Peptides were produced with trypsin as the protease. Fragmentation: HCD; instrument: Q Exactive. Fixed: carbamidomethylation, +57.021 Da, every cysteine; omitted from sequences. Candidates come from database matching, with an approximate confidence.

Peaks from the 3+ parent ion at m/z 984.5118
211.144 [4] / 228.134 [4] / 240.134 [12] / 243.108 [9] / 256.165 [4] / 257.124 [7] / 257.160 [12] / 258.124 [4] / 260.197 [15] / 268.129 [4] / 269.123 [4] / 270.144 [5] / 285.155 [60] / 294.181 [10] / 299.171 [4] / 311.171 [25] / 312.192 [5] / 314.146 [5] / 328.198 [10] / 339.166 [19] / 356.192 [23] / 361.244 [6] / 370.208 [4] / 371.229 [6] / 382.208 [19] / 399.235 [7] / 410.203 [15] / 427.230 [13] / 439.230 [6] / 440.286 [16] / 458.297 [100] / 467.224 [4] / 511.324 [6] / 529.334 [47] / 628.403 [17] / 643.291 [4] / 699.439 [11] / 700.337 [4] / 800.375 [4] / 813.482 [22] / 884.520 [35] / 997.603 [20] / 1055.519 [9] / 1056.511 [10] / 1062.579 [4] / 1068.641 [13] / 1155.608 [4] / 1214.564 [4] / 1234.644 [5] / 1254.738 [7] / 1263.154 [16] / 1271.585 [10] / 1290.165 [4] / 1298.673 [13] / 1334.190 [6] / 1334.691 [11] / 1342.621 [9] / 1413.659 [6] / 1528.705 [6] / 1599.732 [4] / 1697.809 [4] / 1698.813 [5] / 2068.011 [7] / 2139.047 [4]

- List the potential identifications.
  GNLAAGGTGEARPLSETDWAIANAVAPTLK
Match confidence: high

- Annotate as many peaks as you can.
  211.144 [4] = internal PL / 228.134 [4] = internal NL / 240.134 [12] = ? / 243.108 [9] = ? / 256.165 [4] = y5-H2O²⁺ / 257.124 [7] = internal ANA / 257.160 [12] = a3 / 258.124 [4] = internal WA / 260.197 [15] = y2 / 268.129 [4] = b3-NH3 / 269.123 [4] = ? / 270.144 [5] = internal APT / 285.155 [60] = b3 / 294.181 [10] = internal PTL-H2O / 299.171 [4] = internal NLA / 311.171 [25] = ? / 312.192 [5] = internal PTL / 314.146 [5] = ? / 328.198 [10] = a4 / 339.166 [19] = b4-NH3 / 356.192 [23] = b4 / 361.244 [6] = y3 / 370.208 [4] = internal NLAA / 371.229 [6] = ? / 382.208 [19] = ? / 399.235 [7] = a5 / 410.203 [15] = b5-NH3 / 427.230 [13] = b5 / 439.230 [6] = ? / 440.286 [16] = y4-H2O / 458.297 [100] = y4 / 467.224 [4] = b6-NH3 / 511.324 [6] = y5-H2O / 529.334 [47] = y5 / 628.403 [17] = y6 / 643.291 [4] = internal PLSETD / 699.439 [11] = y7 / 700.337 [4] = ? / 800.375 [4] = ? / 813.482 [22] = y8 / 884.520 [35] = y9 / 997.603 [20] = y10 / 1055.519 [9] = b12 / 1056.511 [10] = ? / 1062.579 [4] = y20²⁺ / 1068.641 [13] = y11 / 1155.608 [4] = y22²⁺ / 1214.564 [4] = ? / 1234.644 [5] = y24²⁺ / 1254.738 [7] = ? / 1263.154 [16] = y25²⁺ / 1271.585 [10] = ? / 1290.165 [4] = y26-NH3²⁺ / 1298.673 [13] = y26²⁺ / 1334.190 [6] = y27²⁺ / 1334.691 [11] = b15-H2O / 1342.621 [9] = ? / 1413.659 [6] = ? / 1528.705 [6] = ? / 1599.732 [4] = ? / 1697.809 [4] = b18 / 1698.813 [5] = b18 isotope / 2068.011 [7] = b21 / 2139.047 [4] = b22

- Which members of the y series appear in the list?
  y2, y3, y4, y5, y6, y7, y8, y9, y10, y11, y20, y22, y24, y25, y26 and y27.

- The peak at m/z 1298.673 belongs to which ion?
  Peak m/z 1298.673 -> y26²⁺: the last 26 residues (AGGTGEARPLSETDWAIANAVAPTLK), charge 2+.

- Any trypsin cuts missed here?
  Missed cleavages: none.

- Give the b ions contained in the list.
  b3, b4, b5, b12, b18, b21 and b22.